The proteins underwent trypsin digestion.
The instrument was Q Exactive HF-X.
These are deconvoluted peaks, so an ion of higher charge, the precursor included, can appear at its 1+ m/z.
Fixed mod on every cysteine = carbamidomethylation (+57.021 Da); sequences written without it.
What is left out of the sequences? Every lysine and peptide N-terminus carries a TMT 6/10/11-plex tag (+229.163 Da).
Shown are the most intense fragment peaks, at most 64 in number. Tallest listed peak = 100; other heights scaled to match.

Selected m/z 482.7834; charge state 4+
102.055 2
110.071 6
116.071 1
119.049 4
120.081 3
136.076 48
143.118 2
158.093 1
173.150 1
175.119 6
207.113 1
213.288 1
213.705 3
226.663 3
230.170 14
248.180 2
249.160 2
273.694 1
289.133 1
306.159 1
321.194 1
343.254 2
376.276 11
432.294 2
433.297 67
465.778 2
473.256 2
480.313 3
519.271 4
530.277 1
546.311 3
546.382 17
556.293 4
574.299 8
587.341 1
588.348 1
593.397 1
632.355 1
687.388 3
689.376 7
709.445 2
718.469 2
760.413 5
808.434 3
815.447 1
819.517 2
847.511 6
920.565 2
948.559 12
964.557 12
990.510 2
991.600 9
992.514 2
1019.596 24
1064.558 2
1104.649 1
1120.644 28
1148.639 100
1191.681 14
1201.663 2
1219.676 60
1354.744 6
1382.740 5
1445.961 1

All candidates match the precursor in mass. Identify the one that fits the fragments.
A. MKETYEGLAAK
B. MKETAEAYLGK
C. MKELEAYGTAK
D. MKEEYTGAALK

B.

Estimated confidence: 99%
Identified fragments: 1148.639 b6, 433.297 y2, 1219.676 b7, 136.076 Y immonium, 1120.644 a6, 1019.596 b5, 546.382 y3, 230.170 cleaved tag, 1191.681 a7, 948.559 b4, 964.557 p²⁺, 376.276 y1, 991.600 a5, 1354.744 a8, 847.511 b3, 1382.740 b8, 920.565 a4, 102.055 E immonium, 465.778 b4-H2O²⁺, 819.517 a3, 709.445 y4, 1201.663 b7-H2O, 718.469 b2, 273.694 y3²⁺